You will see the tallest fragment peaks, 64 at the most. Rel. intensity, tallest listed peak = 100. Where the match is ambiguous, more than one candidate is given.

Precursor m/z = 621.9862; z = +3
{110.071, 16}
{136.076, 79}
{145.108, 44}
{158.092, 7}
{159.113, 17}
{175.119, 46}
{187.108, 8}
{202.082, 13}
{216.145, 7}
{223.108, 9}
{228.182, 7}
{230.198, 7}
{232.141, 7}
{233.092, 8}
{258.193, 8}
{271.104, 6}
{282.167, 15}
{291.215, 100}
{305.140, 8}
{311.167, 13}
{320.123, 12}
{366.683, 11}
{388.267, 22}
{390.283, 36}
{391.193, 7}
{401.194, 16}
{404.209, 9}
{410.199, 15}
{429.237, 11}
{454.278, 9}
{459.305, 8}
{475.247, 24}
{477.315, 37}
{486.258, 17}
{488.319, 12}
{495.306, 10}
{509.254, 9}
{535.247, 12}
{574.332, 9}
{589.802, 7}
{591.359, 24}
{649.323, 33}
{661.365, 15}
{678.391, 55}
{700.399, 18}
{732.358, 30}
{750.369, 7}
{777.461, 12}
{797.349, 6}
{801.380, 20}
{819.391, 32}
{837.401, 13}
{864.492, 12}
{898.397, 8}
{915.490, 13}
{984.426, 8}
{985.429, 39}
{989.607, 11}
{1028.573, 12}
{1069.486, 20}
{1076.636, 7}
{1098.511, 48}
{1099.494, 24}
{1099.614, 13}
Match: [iTRAQ4plex]-HFGYTSYSVSNSVK[iTRAQ4plex] [99%]
Elemental formula: C79[13C]6H126N20[15N]2O25 | Theoretical neutral mass: 1862.9406 Da | Matched intensity: 58% | From protein: Cathepsin B (Ctsb, P10605) | Position in protein: 224-237 | Protein's organism: Mus musculus | Measured neutral mass: 1862.937 Da | Order not shown by the fragments: none
Fragment annotation:
{110.071, 16} [imm. H]
{136.076, 79} [imm. Y]
{145.108, 44} [intact tag]
{158.092, 7} [?]
{159.113, 17} [internal SV-CO]
{175.119, 46} [?]
{187.108, 8} [internal SV]
{202.082, 13} [internal SN]
{216.145, 7} [?]
{223.108, 9} [?]
{228.182, 7} [?]
{230.198, 7} [?]
{232.141, 7} [?]
{233.092, 8} [?]
{258.193, 8} [?]
{271.104, 6} [?]
{282.167, 15} [b1]
{291.215, 100} [y1]
{305.140, 8} [?]
{311.167, 13} [?]
{320.123, 12} [?]
{366.683, 11} [b5-H2O++]
{388.267, 22} [?]
{390.283, 36} [y2]
{391.193, 7} [?]
{401.194, 16} [?]
{404.209, 9} [?]
{410.199, 15} [b6-H2O++]
{429.237, 11} [b2]
{454.278, 9} [?]
{459.305, 8} [y3-H2O]
{475.247, 24} [?]
{477.315, 37} [y3]
{486.258, 17} [b3]
{488.319, 12} [?]
{495.306, 10} [?]
{509.254, 9} [?]
{535.247, 12} [b8-H2O++]
{574.332, 9} [y4-NH3]
{589.802, 7} [?]
{591.359, 24} [y4]
{649.323, 33} [b4]
{661.365, 15} [y5-NH3]
{678.391, 55} [y5]
{700.399, 18} [?]
{732.358, 30} [b5-H2O]
{750.369, 7} [b5]
{777.461, 12} [y6]
{797.349, 6} [?]
{801.380, 20} [?]
{819.391, 32} [b6-H2O]
{837.401, 13} [b6]
{864.492, 12} [y7]
{898.397, 8} [?]
{915.490, 13} [?]
{984.426, 8} [?]
{985.429, 39} [?]
{989.607, 11} [?]
{1028.573, 12} [?]
{1069.486, 20} [b8-H2O]
{1076.636, 7} [?]
{1098.511, 48} [?]
{1099.494, 24} [?]
{1099.614, 13} [?]

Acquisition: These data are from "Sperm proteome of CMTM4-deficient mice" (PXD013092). This one is from Mus musculus. The sample: material: sperm; itraq mix: Cmtm4 knockout and wild type. Digestion of the proteins employed trypsin. What were the spectra measured on? Q Exactive.